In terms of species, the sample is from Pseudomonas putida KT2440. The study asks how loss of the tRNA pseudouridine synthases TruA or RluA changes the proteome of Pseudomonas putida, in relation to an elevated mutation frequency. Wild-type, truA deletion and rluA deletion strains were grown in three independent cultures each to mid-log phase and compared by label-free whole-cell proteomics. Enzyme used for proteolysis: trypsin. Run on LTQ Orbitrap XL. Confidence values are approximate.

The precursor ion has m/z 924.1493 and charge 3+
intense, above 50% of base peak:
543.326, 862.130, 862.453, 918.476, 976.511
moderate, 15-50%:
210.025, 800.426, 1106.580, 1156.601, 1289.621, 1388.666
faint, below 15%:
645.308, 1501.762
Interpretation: ADGSIIRFDGN[Deamidated]AAVLLNNKQEPIGTR
Confidence in the match: about even
Alternative assignments: none
Interpreted peaks:
y5: 543.326
b13^2: 645.308
y7: 800.426
y24^3: 862.130
parent-17^3: 918.476
y10: 1156.601
b13: 1289.621
b14: 1388.666
b15: 1501.762